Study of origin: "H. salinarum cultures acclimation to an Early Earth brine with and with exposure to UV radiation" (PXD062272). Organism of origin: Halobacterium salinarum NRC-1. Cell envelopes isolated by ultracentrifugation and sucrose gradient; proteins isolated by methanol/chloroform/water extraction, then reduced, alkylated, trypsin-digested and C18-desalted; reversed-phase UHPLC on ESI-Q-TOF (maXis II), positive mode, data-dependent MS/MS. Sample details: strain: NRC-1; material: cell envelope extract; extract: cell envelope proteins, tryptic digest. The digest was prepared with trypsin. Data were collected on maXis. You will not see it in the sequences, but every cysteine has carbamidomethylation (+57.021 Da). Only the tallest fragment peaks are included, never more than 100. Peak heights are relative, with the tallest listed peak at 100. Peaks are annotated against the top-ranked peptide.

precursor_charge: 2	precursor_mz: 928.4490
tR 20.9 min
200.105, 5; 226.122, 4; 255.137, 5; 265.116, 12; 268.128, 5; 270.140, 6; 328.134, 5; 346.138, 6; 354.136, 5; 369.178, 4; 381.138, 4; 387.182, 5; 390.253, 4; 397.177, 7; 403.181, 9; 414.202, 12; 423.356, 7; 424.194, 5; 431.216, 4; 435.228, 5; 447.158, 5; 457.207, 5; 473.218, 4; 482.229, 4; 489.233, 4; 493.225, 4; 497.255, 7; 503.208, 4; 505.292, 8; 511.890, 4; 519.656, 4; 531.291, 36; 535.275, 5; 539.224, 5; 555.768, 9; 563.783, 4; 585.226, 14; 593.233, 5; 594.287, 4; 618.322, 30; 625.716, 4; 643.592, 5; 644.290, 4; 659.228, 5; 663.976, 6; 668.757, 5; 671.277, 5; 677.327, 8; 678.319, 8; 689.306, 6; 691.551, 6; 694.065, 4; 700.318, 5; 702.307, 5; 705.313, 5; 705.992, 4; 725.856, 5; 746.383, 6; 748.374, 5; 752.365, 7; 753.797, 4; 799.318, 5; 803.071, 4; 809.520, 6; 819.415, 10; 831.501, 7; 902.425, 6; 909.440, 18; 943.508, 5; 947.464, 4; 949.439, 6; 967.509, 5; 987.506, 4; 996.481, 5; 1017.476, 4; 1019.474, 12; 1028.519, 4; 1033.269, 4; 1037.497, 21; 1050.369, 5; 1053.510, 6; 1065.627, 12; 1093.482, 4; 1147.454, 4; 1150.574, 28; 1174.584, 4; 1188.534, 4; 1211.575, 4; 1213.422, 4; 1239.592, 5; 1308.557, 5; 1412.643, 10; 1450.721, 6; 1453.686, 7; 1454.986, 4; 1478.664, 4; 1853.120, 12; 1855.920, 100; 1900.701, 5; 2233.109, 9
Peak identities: 531.291 y4+; 618.322 y5+; 746.383 y6+; 909.440 y7+; 1037.497 y8+; 1150.574 y9+; 1450.721 y11+; 725.856 y11++; 819.415 b6+; 947.464 b7+; 503.208 b4-NH3+; 689.306 b5-NH3+; 1093.482 b8-NH3+; 265.116 a2+
Plausible peptides: {"YELNWLQYQSPTWK": 0.99}
PTMs: none
Molecular formula: C89H122N20O24
Calculated mass: 1854.8941 Da
Mass error: -5.7 ppm
Share of listed intensity explained: 25%
Cleavages seen: 7 of 13
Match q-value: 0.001
Neutral mass: 1854.883 Da